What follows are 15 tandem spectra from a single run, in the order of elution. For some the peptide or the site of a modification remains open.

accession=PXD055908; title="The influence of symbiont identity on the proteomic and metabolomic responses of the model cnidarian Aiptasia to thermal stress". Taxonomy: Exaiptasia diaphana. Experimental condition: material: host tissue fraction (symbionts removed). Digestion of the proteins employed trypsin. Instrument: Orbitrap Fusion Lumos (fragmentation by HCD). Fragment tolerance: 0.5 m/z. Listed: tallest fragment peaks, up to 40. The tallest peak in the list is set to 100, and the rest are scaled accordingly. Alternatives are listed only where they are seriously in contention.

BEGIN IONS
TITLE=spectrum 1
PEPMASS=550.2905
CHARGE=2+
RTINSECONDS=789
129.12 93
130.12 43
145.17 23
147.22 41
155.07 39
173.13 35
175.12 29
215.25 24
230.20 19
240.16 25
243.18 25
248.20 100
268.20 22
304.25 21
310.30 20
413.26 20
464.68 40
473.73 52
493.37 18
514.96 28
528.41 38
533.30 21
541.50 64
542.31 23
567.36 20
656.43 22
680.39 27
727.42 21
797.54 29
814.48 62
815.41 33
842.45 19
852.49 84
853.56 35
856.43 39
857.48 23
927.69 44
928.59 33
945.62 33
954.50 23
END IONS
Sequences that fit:
- ATLSAH[+57.0215]VDTK [low, 55%]
- ATLSAHVD[+57.0215]TK [very low, 20%]
- another sequence or form [very low, 25%]
Localization is not certain.
Fragment ions for the first candidate:
y(2): 248.20
y(1)-H2O: 129.12
b(8): 852.49
p-H2O++: 541.50
y(7): 814.48
y(8): 927.69
y(1): 147.22
b(2)-H2O: 155.07
b(2): 173.13
b(8) M+1: 853.56
y(8) M+1: 928.59
y(7) M+1: 815.41
y(7)-NH3: 797.54
y(9)++: 514.96
a(2): 145.17
b(3)-H2O: 268.20
y(5): 656.43
y(6): 727.42
y(2)-H2O: 230.20

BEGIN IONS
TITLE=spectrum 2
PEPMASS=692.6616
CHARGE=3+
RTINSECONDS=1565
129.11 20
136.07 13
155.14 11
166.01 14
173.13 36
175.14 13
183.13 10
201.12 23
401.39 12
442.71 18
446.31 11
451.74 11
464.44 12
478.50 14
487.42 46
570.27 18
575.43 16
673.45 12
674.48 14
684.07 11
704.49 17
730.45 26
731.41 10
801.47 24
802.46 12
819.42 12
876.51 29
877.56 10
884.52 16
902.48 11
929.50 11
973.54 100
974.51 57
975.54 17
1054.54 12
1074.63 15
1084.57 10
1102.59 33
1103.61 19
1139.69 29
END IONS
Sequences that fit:
- YRTPPDATAEPGDEEAVTR at M+1 [high, 99%]
Share of listed intensity explained: 55%; Cleavages seen: 9 of 18; From protein: Guanine nucleotide-binding protein G(s) subunit alpha (A0A913XWL5); Location: 300-318; Order not fixed by the main ion series: Y1-D6, A9-P11, A16-T18
Fragment ions:
y(9) or b(9): 973.54
y(9)++ or b(9)++: 487.42
y(10) or b(10): 1102.59
y(8): 876.51
b(6): 730.45
b(7): 801.47
y(6): 704.49
b(8)-H2O: 884.52
y(5): 575.43
b(9)-H2O++ or y(9)-H2O++: 478.50
y(1): 175.14
immonium Y: 136.07
b(7)++: 401.39
y(13)++: 673.45
y(7): 819.42
b(8)++: 451.74
b(8): 902.48
y(4): 446.31
b(6) M+1: 731.41
y(8) M+1: 877.56
b(10)-H2O or y(10)-H2O: 1084.57

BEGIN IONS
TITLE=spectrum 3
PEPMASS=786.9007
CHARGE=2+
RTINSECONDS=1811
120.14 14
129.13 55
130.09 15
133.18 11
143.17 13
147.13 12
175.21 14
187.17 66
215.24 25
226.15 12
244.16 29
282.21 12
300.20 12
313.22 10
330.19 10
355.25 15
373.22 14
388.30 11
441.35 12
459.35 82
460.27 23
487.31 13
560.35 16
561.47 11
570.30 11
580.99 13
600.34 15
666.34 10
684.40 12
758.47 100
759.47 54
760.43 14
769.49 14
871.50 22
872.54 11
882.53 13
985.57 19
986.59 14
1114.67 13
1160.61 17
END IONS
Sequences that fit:
- TIDQENLPTTPGSAK at M+1 [high, 99%]
Share of listed intensity explained: 66%; Cleavages seen: 9 of 14; From protein: Uncharacterized protein (A0A913YK70); Location: 460-474; Order not fixed by the main ion series: T1-I2, P8-T9, P11-A14
Fragment ions:
y(8): 758.47
y(5): 459.35
a(2): 187.17
y(1)-H2O: 129.13
y(8) M+1: 759.47
b(2): 215.24
y(5) M+1: 460.27
y(9): 871.50
y(10): 985.57
y(6): 560.35
y(10) M+1: 986.59
y(11): 1114.67
y(5)-H2O or b(4)-NH3: 441.35
y(1): 147.13
b(6)-NH3: 684.40
y(9) M+1: 872.54
b(5)-NH3: 570.30
b(3)-NH3: 313.22
b(3): 330.19

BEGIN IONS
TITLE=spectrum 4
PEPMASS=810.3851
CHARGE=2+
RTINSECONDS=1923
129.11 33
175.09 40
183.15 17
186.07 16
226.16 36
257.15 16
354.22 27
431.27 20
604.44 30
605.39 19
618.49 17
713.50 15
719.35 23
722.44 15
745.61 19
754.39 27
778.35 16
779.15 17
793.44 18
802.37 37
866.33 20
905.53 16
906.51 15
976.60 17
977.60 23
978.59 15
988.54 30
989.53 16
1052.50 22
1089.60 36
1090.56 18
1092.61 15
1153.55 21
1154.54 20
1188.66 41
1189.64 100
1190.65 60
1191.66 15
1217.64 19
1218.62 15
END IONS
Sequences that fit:
- SSANAPDASSLSLNER at M+1 [low, 55%]
- another sequence or form [low, 45%]
Fragment ions:
y(11): 1188.66
y(1) or b(2): 175.09
b(5): 431.27
y(9): 976.60
y(5): 618.49
y(8): 905.53
y(6)-H2O: 713.50

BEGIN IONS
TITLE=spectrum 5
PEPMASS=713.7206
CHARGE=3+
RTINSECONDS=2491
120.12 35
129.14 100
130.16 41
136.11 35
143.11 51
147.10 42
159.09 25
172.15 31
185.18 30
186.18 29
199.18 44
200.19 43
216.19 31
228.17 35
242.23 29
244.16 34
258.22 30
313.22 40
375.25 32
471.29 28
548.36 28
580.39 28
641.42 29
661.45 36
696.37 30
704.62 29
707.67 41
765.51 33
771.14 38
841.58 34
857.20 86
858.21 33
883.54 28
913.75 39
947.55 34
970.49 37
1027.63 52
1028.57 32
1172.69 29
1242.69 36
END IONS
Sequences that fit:
- QALLGDANISKGEGPNVVVEK at M+1 [high, 99%]
Share of listed intensity explained: 49%; Cleavages seen: 10 of 20; From protein: Rho GDP-dissociation inhibitor 3 (A0A913X887); Location: 50-70; Order not fixed by the main ion series: Q1-L3, A7-I9, S10-K11, G14-V18, V19-E20
Fragment ions:
y(1)-H2O: 129.14
y(17)++: 857.20
y(10): 1027.63
y(1): 147.10
p-H2O+++: 707.67
b(3): 313.22
y(18)++: 913.75
y(15)++: 771.14
y(9): 970.49
y(12): 1242.69
y(8): 841.58
y(10) M+1: 1028.57
y(3): 375.25
a(2): 172.15
y(2)-H2O: 258.22
b(5)++: 242.23
b(6)-H2O: 580.39

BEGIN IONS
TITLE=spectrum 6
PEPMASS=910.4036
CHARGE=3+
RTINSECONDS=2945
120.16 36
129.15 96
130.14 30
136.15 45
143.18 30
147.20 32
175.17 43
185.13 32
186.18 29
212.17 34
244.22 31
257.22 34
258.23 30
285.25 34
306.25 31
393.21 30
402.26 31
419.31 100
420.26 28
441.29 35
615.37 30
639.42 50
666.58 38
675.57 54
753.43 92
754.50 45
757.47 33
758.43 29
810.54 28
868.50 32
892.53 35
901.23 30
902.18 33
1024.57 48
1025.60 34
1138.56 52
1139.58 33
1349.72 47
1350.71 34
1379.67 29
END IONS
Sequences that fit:
- GKVC[+57.0215]GLC[+57.0215]GNFDGNPNNDGVNGYPFR at M+1 [fairly high, 85%]
- another sequence or form [very low, 15%]
Share of listed intensity explained: 58%; Cleavages seen: 9 of 24; From protein: VWFD domain-containing protein (A0A913YHY7); Location: 166-190; Order not fixed by the main ion series: G1-V3, C4-L6, C7-N13, P14-N15, D17-V19, G21-Y22, P23-F24
Fragment ions:
y(3): 419.31
y(6): 753.43
y(12)++: 675.57
y(10): 1138.56
y(5): 639.42
y(9): 1024.57
y(12): 1349.72
immonium Y: 136.15
y(6) M+1: 754.50
y(1): 175.17
immonium F: 120.16
a(3): 257.22
y(12) M+1: 1350.71
b(3): 285.25
y(9) M+1: 1025.60
y(10) M+1: 1139.58
b(3)++: 143.18
b(17)-H2O++: 901.23
b(6): 615.37
b(13): 1379.67
y(3) M+1: 420.26

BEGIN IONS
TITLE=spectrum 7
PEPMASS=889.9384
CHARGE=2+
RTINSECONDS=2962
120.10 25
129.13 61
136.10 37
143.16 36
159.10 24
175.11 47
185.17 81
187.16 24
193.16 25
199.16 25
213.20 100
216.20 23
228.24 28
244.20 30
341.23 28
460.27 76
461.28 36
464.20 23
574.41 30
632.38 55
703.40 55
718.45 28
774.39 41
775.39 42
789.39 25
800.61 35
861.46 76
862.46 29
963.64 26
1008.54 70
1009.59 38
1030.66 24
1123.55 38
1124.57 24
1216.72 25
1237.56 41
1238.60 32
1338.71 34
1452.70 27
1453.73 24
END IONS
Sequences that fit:
- VLINTNDFSAAGDGVER at M+1 [high, 99%]
Share of listed intensity explained: 59%; Cleavages seen: 12 of 16; From protein: NTR domain-containing protein (A0A913XHZ1); Location: 902-918; Order not fixed by the main ion series: V1-L2, G12-D13, G14-E16
Fragment ions:
b(2): 213.20
a(2): 185.17
y(9): 861.46
y(4): 460.27
y(10): 1008.54
y(6): 632.38
y(7): 703.40
y(1): 175.11
y(8): 774.39
y(12): 1237.56
y(10) M+1: 1009.59
y(11): 1123.55
y(13): 1338.71
y(12) M+1: 1238.60
y(9) M+1: 862.46
y(14): 1452.70
immonium F: 120.10
y(11) M+1: 1124.57
y(14) M+1: 1453.73

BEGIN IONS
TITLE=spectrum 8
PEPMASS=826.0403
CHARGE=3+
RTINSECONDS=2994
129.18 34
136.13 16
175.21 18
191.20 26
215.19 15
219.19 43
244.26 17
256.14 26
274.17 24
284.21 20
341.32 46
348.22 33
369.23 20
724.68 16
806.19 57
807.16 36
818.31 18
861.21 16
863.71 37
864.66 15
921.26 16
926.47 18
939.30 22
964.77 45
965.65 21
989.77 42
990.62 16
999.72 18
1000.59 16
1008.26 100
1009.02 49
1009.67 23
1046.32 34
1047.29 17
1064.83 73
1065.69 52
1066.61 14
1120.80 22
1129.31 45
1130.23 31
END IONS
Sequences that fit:
- M[+15.9949]AELSSDDYHLDRPLFYAC[+57.0215]R at M+1 [high, 99%]
Share of listed intensity explained: 45%; Cleavages seen: 10 of 19; From protein: Golgi apparatus protein 1 (A0A913YS66); Location: 285-304; Order not fixed by the main ion series: M1-A2, H10-R13, P14-C19
Fragment ions:
y(16)++: 1008.26
y(17)++: 1064.83
y(12)++: 806.19
y(18)++: 1129.31
y(15)++: 964.77
b(2): 219.19
y(13)++: 863.71
b(3): 348.22
a(2): 191.20
y(7): 926.47
y(1): 175.21
y(14)++: 921.26
immonium Y: 136.13
y(11)++: 724.68

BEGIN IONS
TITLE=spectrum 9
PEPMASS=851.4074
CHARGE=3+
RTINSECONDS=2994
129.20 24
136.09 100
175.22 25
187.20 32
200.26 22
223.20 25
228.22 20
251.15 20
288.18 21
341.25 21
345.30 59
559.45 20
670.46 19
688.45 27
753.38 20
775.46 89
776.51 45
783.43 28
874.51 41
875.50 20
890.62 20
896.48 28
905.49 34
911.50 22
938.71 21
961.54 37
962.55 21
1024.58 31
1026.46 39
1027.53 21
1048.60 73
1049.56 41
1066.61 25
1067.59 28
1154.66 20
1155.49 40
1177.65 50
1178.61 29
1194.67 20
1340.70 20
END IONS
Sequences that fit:
- ISSAH[+57.0215]TELQSTYESSVSEVDGLR [low, 55%]
- ISSAHTE[+57.0215]LQSTYESSVSEVDGLR [very low, 10%]
- another sequence or form [very low, 35%]
Localization is not certain.
Fragment ions for the first candidate:
immonium Y: 136.09
y(7): 775.46
y(10): 1048.60
y(3): 345.30
y(11): 1177.65
y(7) M+1: 776.51
y(10) M+1: 1049.56
y(8): 874.51
y(9): 961.54
b(9): 1024.58
y(11) M+1: 1178.61
b(7): 783.43
b(8): 896.48
y(6): 688.45
y(1): 175.22
y(9) M+1: 962.55
b(4)-H2O: 341.25
b(3) or y(2): 288.18
y(12): 1340.70
y(8) M+1: 875.50
y(5): 559.45
b(11)-H2O: 1194.67
y(6)-H2O: 670.46

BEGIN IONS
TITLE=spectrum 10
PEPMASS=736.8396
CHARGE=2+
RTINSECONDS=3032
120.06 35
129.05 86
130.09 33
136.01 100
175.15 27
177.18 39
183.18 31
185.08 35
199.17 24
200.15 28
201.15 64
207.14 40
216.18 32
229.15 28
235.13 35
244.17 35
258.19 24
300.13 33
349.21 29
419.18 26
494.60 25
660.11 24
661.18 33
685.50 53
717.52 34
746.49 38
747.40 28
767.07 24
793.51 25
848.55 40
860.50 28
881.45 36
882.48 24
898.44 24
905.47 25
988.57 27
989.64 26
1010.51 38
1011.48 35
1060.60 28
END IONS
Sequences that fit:
- AYNIEGAFMAC[+57.0215]PK at M+1 [fairly high, 85%]
- another sequence or form [very low, 15%]
Share of listed intensity explained: 33%; Cleavages seen: 5 of 12; From protein: Uncharacterized protein (A0A913WSA1); Location: 95-107; Order not fixed by the main ion series: A1-Y2, G6-C11, P12-K13
Fragment ions:
immonium Y: 136.01
y(1)-H2O: 129.05
a(2): 207.14
y(9): 1010.51
y(8): 881.45
immonium F: 120.06
y(2): 244.17
b(2): 235.13
b(3): 349.21
y(8) M+1: 882.48

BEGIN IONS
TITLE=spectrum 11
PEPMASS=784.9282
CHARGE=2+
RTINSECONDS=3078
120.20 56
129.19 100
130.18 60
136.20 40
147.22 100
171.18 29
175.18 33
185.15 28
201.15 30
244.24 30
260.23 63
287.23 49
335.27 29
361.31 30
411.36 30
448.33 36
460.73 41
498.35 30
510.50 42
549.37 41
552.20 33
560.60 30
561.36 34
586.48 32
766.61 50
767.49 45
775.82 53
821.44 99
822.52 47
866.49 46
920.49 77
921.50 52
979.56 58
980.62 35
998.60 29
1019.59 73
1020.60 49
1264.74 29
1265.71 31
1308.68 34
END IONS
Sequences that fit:
- FRGPFTDVVTSTLK at M+1 [high, 99%]
Share of listed intensity explained: 57%; Cleavages seen: 8 of 13; From protein: MSP domain-containing protein (A0A913WRG3); Location: 18-31; Order not fixed by the main ion series: F1-R2, G3-D7
Fragment ions:
y(1): 147.22
y(1)-H2O: 129.19
b(7): 821.44
b(8): 920.49
b(9): 1019.59
y(2): 260.23
p-H2O++: 775.82
b(8) M+1: 921.50
b(9) M+1: 1020.60
b(2)-NH3: 287.23
b(7) M+1: 822.52
b(9)++: 510.50
b(8)++: 460.73
y(5): 549.37
y(4): 448.33
b(12): 1308.68
y(3): 361.31
b(7)++: 411.36
y(12): 1264.74

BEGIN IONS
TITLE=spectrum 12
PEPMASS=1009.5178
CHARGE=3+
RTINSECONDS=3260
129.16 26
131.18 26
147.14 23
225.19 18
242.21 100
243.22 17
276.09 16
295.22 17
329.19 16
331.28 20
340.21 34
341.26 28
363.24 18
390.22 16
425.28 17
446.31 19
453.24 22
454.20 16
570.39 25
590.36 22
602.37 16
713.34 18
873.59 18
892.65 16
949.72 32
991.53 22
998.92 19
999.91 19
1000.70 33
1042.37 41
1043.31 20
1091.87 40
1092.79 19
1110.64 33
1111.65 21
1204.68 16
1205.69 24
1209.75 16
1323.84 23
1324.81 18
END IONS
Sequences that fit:
- LQVNDC[+57.0215]IVSVN[+0.9840]GTTTVNVTHQQAVDALK at M+1 [low, 40%]
- LQVNDC[+57.0215]IVSVNGTTTVN[+0.9840]VTHQQAVDALK at M+1 [very low, 25%]
- LQVNDC[+57.0215]IVSVNGTTTVNVTHQQAVDALK at M+2 [very low, 10%]
- LQVNDC[+57.0215]IVSVNGTTTVNVTHQQ[+0.9840]AVDALK at M+1 [very low, 5%]
- another sequence or form [very low, 20%]
Either deamidation, or the instrument picked a heavier isotope.
Fragment ions for the first candidate:
b(2): 242.21
y(20)++: 1042.37
y(21)++: 1091.87
y(10): 1110.64
y(18)++: 949.72
y(1)-H2O: 129.16
b(5): 570.39
b(22)++: 1205.69
y(12): 1323.84
y(1): 147.14
y(9)-H2O: 991.53
y(10) M+1: 1111.65
y(3): 331.28
y(19)++: 998.92
y(4): 446.31
b(6)-NH3: 713.34
y(12) M+1: 1324.81
b(2)-NH3: 225.19
y(11): 1209.75

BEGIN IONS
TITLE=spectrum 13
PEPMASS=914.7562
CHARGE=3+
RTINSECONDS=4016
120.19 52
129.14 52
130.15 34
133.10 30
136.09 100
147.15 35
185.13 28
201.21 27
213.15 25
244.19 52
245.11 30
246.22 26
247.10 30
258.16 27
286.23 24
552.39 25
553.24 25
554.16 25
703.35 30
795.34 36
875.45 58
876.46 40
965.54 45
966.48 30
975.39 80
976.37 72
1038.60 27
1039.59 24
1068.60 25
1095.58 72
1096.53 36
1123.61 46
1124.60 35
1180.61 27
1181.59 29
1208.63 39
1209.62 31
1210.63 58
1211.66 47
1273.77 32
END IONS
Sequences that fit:
- HTFFGLGDYGLC[+57.0215]YSGTGLNEYIEK at M+1 [high, 99%]
Share of listed intensity explained: 58%; Cleavages seen: 10 of 23; From protein: VWFA domain-containing protein (A0A913X0W5); Location: 114-137; Order not fixed by the main ion series: H1-L6, G7-D8, G10-L11, C12-Y13, G15-T16, G17-L18, N19-E20, Y21-E23
Fragment ions:
immonium Y: 136.09
b(10) or b(20)++: 1095.58
y(11): 1210.63
b(8): 875.45
immonium F: 120.19
y(1)-H2O: 129.14
y(11) M+1: 1211.66
y(10): 1123.61
y(8): 965.54
b(8) M+1: 876.46
b(11): 1208.63
y(6): 795.34
y(1): 147.15
y(10) M+1: 1124.60
b(11) M+1: 1209.62
b(6): 703.35
y(8) M+1: 966.48
b(9): 1038.60
y(2)-H2O: 258.16
a(11): 1180.61
y(4): 552.39

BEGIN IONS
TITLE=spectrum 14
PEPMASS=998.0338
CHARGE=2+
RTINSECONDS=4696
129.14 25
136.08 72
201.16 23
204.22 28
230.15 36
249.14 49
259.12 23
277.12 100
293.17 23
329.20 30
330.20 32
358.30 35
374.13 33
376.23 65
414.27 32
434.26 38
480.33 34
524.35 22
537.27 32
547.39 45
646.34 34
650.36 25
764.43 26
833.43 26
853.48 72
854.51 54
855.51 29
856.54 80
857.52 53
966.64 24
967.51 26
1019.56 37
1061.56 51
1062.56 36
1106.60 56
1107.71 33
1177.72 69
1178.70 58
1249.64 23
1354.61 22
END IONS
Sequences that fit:
- EFVVNDIASYPIVLTWK at M+1 [high, 98%]
Share of listed intensity explained: 52%; Cleavages seen: 9 of 16; From protein: Heat shock 70 kDa protein 4-like (A0A913XJ67); Location: 389-405; Order not fixed by the main ion series: E1-F2, V4-I7, P11-I12, T15-K17
Fragment ions:
b(2): 277.12
y(7): 856.54
immonium Y: 136.08
y(10): 1177.72
b(3): 376.23
y(10) M+1: 1178.70
y(9): 1106.60
y(7) M+1: 857.52
a(2): 249.14
y(4): 547.39
y(3): 434.26
y(8): 1019.56
y(5): 646.34
y(9) M+1: 1107.71
y(1)-H2O: 129.14
b(2)-H2O: 259.12

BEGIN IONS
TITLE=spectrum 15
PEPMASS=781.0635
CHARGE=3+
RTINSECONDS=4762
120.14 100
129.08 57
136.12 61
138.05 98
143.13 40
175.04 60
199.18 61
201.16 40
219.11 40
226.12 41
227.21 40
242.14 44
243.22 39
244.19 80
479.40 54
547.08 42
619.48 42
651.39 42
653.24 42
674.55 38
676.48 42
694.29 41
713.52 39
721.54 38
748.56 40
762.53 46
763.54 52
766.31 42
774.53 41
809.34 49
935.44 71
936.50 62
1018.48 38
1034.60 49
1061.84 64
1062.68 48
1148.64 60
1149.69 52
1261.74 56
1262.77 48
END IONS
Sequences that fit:
- AM[+15.9949]SSDESLEILNVLENYIKR at M+1 [fairly high, 90%]
Share of listed intensity explained: 34%; Cleavages seen: 7 of 19; From protein: Protein Njmu-R1 (A0A913XA32); Location: 366-385; Order not fixed by the main ion series: A1-M2, S4-I10, L14-K19
Fragment ions:
y(7): 935.44
y(18)++: 1061.84
immonium Y: 136.12
y(9): 1148.64
y(1): 175.04
y(10): 1261.74
y(9) M+1: 1149.69
y(8): 1034.60
y(13)++ or a(8): 809.34
y(10) M+1: 1262.77
b(13)-H2O++: 694.29
b(2): 219.11
y(17)++: 1018.48